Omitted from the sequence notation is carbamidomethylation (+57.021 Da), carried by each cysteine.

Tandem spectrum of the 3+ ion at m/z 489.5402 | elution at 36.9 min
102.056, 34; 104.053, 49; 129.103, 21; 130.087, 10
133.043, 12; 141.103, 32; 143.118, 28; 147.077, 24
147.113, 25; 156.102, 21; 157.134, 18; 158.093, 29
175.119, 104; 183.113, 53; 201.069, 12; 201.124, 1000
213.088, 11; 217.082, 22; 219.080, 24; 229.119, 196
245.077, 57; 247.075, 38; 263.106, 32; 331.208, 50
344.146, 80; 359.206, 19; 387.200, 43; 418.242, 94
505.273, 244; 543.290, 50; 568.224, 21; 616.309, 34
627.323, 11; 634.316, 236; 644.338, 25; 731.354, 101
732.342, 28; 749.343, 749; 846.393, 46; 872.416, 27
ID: SSEEEDYEHVSR, tentative, 45%; else DPDHHDDESRDK selected as M+1, speculative, 25%
More than one sequence is compatible with the scan.
Neutral mass: 1465.599 Da
Peak assignments, assuming the first:
102.056, 34 = Imm-E; 104.053, 49 = ?; 129.103, 21 = ?; 130.087, 10 = ?
133.043, 12 = ?; 141.103, 32 = ?; 143.118, 28 = ?; 147.077, 24 = a2
147.113, 25 = ?; 156.102, 21 = ?; 157.134, 18 = ?; 158.093, 29 = y1-17
175.119, 104 = y1; 183.113, 53 = ?; 201.069, 12 = ?; 201.124, 1000 = ?
213.088, 11 = ?; 217.082, 22 = ?; 219.080, 24 = ?; 229.119, 196 = ?
245.077, 57 = ?; 247.075, 38 = ?; 263.106, 32 = ?; 331.208, 50 = ?
344.146, 80 = ?; 359.206, 19 = ?; 387.200, 43 = ?; 418.242, 94 = ?
505.273, 244 = ?; 543.290, 50 = ?; 568.224, 21 = ?; 616.309, 34 = ?
627.323, 11 = y5; 634.316, 236 = ?; 644.338, 25 = ?; 731.354, 101 = ?
732.342, 28 = ?; 749.343, 749 = ?; 846.393, 46 = ?; 872.416, 27 = ?

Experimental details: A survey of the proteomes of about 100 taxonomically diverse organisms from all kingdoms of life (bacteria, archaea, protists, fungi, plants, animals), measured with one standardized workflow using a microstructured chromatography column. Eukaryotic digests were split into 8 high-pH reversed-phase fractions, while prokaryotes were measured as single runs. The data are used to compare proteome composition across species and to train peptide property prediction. Conditions of this sample: organism: Gallus gallus; fraction: high-pH fraction 7. The enzyme used for digestion was trypsin. Measured on Q Exactive (HCD).